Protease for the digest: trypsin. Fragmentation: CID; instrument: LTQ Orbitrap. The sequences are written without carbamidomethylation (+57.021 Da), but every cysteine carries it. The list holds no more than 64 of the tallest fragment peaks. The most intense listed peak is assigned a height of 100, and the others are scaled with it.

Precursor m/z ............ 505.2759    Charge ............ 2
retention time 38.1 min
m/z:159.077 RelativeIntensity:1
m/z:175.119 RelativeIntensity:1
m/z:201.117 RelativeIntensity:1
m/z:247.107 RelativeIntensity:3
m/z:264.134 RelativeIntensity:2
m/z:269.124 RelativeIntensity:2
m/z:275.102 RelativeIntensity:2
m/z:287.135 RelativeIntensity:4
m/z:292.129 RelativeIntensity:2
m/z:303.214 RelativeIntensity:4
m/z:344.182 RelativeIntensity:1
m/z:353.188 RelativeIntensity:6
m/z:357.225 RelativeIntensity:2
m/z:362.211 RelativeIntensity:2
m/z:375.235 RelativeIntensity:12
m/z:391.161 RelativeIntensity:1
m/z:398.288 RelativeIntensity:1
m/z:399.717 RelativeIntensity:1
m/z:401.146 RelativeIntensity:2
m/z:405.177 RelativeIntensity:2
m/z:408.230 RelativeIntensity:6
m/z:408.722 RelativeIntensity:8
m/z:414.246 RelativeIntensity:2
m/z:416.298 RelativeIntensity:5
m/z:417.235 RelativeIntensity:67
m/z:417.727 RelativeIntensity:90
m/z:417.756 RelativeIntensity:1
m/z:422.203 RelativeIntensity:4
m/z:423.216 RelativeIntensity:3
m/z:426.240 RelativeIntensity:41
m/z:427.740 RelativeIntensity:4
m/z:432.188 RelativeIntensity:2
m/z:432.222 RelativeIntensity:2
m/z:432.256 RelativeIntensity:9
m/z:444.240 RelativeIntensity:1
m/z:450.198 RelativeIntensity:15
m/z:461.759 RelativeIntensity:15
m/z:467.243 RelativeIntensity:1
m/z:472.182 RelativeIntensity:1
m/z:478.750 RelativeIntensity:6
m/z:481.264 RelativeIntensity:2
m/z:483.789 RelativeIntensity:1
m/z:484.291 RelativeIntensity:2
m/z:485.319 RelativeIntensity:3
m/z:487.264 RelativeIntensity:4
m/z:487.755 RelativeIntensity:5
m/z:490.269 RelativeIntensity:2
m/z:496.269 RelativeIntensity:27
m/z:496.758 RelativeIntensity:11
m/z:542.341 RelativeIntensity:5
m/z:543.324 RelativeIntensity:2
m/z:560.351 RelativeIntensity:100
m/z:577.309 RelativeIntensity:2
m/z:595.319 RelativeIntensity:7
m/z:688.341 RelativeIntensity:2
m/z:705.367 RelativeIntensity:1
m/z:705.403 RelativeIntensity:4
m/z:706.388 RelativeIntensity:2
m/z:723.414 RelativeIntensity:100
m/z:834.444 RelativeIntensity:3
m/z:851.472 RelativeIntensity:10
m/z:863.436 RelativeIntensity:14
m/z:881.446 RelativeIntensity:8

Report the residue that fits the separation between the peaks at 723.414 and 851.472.
The residue mass of glutamine (Q) is 128.059, which matches the gap of 128.058.

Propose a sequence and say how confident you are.
SAQYGSLRK
Conf.: 0.99

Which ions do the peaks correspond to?
159.077 is b2; 264.134 is int(QY-CO); 269.124 is b3-H2O; 287.135 is b3; 292.129 is int(QY); 303.214 is y2; 357.225 is int(SLR); 362.211 is y6++; 398.288 is y3-H2O; 414.246 is int(GSLR); 416.298 is y3; 417.235 is y7-H2O++; 417.727 is y7-NH3++; 422.203 is a4; 423.216 is b8-H2O++; 426.240 is y7++; 432.188 is b4-H2O; 432.222 is b8++; 450.198 is b4; 461.759 is y8++; 485.319 is y4-H2O; 496.269 is prec-H2O++; 496.758 is prec-NH3++; 542.341 is y5-H2O; 543.324 is y5-NH3; 560.351 is y5; 705.403 is y6-H2O; 706.388 is y6-NH3; 723.414 is y6; 834.444 is y7-NH3; 851.472 is y7; 863.436 is b8

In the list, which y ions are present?
y2, y3, y5, y6, y7 and y8.